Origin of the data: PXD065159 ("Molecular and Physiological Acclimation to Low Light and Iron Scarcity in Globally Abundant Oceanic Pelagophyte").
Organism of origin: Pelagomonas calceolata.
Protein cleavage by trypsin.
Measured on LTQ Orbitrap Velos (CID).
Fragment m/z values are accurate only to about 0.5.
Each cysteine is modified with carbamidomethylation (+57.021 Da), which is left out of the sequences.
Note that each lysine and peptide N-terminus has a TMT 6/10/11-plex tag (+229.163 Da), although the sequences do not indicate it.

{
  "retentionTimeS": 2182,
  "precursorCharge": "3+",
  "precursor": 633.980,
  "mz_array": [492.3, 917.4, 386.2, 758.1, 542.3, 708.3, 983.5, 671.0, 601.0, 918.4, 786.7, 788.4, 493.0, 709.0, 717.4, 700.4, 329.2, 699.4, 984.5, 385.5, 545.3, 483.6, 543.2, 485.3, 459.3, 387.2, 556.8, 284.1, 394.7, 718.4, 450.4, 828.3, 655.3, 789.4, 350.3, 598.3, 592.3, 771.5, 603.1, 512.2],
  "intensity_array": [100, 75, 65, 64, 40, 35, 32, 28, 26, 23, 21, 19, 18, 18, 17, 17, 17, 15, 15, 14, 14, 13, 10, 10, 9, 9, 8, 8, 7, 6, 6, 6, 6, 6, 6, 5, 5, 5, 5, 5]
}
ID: EADATAEPDASAGVGPGR
Certainty: 99%
Runners-up: none
Elemental formula: C75[13C]4H127N22[15N]O31; Bond coverage: 9 of 17; Measured neutral mass: 1898.918 Da; Order taken from the database: E1-D3, A4-T5, P8-A10, S11-A12, P16-R18
Marked peaks: 492.3 y11^2, 917.4 b7, 386.2 y4, 758.1 b14^2, 542.3 y6, 708.3 b13^2, 983.5 y11, 671.0 b12-H2O^2, 601.0 b10^2, 918.4 b7 iso1, 786.7 b15^2, 788.4 b6, 717.4 b5, 700.4 y8, 329.2 y3, 699.4 b5-H2O or b13-H2O^2, 984.5 y11 iso1, 545.3 b3, 543.2 y6 iso1, 485.3 y5, 459.3 b7^2, 387.2 y4 iso1, 556.8 y12^2, 394.7 b6^2, 718.4 b5 iso1, 789.4 b6 iso1, 598.3 b4-H2O